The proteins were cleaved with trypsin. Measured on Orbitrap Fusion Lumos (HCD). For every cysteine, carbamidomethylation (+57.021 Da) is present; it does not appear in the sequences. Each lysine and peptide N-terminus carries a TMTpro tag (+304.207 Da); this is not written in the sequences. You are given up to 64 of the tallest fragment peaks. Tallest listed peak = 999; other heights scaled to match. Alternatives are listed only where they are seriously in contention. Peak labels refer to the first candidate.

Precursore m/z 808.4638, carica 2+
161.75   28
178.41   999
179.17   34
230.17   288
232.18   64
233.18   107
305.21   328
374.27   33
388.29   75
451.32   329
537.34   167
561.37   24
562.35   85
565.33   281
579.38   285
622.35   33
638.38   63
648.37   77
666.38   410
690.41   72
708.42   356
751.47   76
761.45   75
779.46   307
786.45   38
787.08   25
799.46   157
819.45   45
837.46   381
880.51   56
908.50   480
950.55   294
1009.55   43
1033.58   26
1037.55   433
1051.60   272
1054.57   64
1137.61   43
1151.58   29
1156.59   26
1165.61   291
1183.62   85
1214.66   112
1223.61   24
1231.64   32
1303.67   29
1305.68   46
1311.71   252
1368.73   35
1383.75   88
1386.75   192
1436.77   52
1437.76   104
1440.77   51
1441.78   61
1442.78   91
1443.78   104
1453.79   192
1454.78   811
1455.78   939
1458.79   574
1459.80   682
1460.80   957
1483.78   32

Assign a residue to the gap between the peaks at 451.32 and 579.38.
Observed difference: 128.06. Matching residue: glutamine (Q). Residue mass: 128.06.

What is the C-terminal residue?
Lysine, K.

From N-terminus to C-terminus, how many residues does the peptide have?
A total of 8 residues.

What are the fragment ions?
| m/z | ion |
|---|---|
| 451.32 | y1 |
| 579.38 | y2 |
| 708.42 | y3 |
| 837.46 | y4 |
| 950.55 | y5 |
| 1051.60 | y6 |
| 1214.66 | y7 |
| 565.33 | b2 |
| 666.38 | b3 |
| 779.46 | b4 |
| 908.50 | b5 |
| 1037.55 | b6 |
| 1165.61 | b7 |
| 561.37 | y2-H2O |
| 562.35 | y2-NH3 |
| 690.41 | y3-H2O |
| 819.45 | y4-H2O |
| 1033.58 | y6-H2O |
| 648.37 | b3-H2O |
| 761.45 | b4-H2O |
| 374.27 | a1 |
| 537.34 | a2 |
| 638.38 | a3 |
| 751.47 | a4 |
| 880.51 | a5 |
| 1009.55 | a6 |
| 1137.61 | a7 |
| 799.46 | precursor-H2O(2+) |
| 305.21 | whole tag |

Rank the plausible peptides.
{"PYTLEEQK": "99%"}

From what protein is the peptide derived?
Sodium/potassium-transporting ATPase subunit beta-3 (ATP1B3, P54709), residues 116 to 123.

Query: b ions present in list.
b2, b3, b4, b5, b6 and b7.

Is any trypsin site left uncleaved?
No.